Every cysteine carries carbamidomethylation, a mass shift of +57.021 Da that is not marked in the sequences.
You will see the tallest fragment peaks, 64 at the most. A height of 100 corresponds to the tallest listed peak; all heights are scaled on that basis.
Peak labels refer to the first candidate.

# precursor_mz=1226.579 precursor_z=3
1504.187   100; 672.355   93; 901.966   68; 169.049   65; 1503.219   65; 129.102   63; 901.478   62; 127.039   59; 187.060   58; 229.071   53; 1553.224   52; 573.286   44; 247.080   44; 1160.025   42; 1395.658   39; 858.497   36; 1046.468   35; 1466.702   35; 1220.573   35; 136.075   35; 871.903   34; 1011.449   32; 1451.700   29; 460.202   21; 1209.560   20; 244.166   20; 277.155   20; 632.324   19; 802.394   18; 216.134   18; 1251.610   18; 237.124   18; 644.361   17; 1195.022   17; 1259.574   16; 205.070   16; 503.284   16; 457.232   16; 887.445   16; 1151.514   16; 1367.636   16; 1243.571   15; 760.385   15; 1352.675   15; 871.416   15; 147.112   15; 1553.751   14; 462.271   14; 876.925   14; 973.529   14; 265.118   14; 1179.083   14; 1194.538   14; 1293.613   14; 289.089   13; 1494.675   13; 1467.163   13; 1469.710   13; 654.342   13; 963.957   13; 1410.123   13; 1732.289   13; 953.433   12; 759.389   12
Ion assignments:
- 147.112: y1
- 503.284: y4
- 632.324: y5
- 858.497: y7
- 973.529: y8
- 1251.610: y10
- 1352.675: y11
- 1466.702: y12
- 802.394: y13++
- 1293.613: y21++
- 1395.658: y23++
- 1503.219: y25++
- 216.134: b2
- 460.202: b4
- 573.286: b5
- 672.355: b6
- 759.389: b7
- 887.445: b8
- 963.957: b17++
- 1410.123: b24++
- 129.102: y1-H2O
- 1494.675: y25-NH3++
- 654.342: b6-H2O
- 644.361: a6
- 1220.573: precursor-NH3+++
- 457.232: int. EDLV
First choice: SKEDLVSQGFTEFTIEDFHNTFMDLIEQVEK picked at isotope +1 [90%]
Molecular formula: C164H246N38O56S
Calculated monoisotopic mass: 3675.7291 Da
Protein: Ubiquitin thioesterase OTUB1 (OTUB1, Q96FW1)
Residues: 121-151
Measured neutral mass: 3676.715 Da (M+1 peak)

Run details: This sample is of Homo sapiens origin. Experimental condition: strain: HEK293; material: cells; method: affinity purification LC-MS/MS, Q Exactive. Digest: trypsin. Fragmentation was carried out by HCD.